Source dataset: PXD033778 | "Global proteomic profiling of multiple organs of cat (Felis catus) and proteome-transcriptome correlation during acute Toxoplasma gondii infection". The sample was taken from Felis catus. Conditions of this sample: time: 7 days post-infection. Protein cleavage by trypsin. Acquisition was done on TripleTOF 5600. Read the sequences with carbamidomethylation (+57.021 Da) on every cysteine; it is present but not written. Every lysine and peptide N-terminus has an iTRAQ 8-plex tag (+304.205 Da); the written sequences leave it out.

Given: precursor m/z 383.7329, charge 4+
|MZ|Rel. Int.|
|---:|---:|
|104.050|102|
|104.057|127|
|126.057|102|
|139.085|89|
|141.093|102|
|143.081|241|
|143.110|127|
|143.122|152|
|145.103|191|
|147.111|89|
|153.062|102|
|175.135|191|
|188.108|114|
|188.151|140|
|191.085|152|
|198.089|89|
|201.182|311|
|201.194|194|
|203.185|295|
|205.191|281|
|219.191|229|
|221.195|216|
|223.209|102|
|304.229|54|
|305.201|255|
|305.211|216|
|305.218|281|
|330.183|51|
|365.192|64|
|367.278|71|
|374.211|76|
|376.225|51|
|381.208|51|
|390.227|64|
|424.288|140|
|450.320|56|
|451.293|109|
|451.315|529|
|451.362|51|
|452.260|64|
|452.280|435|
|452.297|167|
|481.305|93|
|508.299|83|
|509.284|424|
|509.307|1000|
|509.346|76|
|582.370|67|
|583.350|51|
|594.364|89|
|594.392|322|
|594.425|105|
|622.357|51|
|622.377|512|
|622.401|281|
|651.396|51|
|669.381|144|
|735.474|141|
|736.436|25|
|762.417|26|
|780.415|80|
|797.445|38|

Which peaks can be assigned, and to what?
y1: 451.315
y2: 582.370
y3: 669.381
y4: 797.445
b1: 452.280
b2: 509.307
b3: 622.377
b4: 735.474
y4-NH3: 780.415
y4-H2O^2: 390.227
a1: 424.288
a2: 481.305
a3: 594.392
whole tag: 305.211

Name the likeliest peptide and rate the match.
FGLIQSMK [99%]

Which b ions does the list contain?
b1, b2, b3 and b4.

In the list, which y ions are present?
y1, y2, y3 and y4.